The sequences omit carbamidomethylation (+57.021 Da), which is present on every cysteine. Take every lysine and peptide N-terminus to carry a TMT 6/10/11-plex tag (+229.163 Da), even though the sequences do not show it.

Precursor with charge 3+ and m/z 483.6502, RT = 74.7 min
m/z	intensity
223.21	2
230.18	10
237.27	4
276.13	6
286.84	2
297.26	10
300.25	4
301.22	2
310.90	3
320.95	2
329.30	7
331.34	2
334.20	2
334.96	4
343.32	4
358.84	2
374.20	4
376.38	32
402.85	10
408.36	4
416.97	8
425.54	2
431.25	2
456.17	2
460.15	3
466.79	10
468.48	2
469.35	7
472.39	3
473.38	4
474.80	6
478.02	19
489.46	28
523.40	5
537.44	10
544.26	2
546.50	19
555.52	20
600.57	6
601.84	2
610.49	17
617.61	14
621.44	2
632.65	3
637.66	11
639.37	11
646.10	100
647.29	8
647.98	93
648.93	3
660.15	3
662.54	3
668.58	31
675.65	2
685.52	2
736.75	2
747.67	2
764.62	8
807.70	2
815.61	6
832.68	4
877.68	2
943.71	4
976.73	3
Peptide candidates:
1. SRVIFQLK, probability 99%
Precursor mass error: +0.5 ppm
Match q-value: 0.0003
Assigned peaks:
223.21	2	unknown
230.18	10	unknown
237.27	4	unknown
276.13	6	unknown
286.84	2	unknown
297.26	10	unknown
300.25	4	unknown
301.22	2	unknown
310.90	3	unknown
320.95	2	unknown
329.30	7	unknown
331.34	2	unknown
334.20	2	unknown
334.96	4	unknown
343.32	4	b(4)++
358.84	2	unknown
374.20	4	unknown
376.38	32	y(1)+
402.85	10	unknown
408.36	4	unknown
416.97	8	b(5)++
425.54	2	unknown
431.25	2	unknown
456.17	2	unknown
460.15	3	unknown
466.79	10	unknown
468.48	2	unknown
469.35	7	unknown
472.39	3	unknown
473.38	4	b(2)+
474.80	6	unknown
478.02	19	parent-H2O+++
489.46	28	y(2)+
523.40	5	unknown
537.44	10	b(7)++
544.26	2	unknown
546.50	19	unknown
555.52	20	b(3)-NH3+
600.57	6	y(3)-NH3+
601.84	2	unknown
610.49	17	unknown
617.61	14	y(3)+
621.44	2	unknown
632.65	3	unknown
637.66	11	unknown
639.37	11	unknown
646.10	100	unknown
647.29	8	unknown
647.98	93	unknown
648.93	3	unknown
660.15	3	unknown
662.54	3	unknown
668.58	31	unknown
675.65	2	unknown
685.52	2	b(4)+
736.75	2	unknown
747.67	2	unknown
764.62	8	y(4)+
807.70	2	unknown
815.61	6	unknown
832.68	4	b(5)+
877.68	2	y(5)+
943.71	4	unknown
976.73	3	y(6)+

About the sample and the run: Sample from Mus musculus. The enzyme used for digestion was trypsin. Precursors were fragmented using CID; instrument: Orbitrap Fusion. Low-resolution MS/MS; allow 0.5 m/z on fragment masses.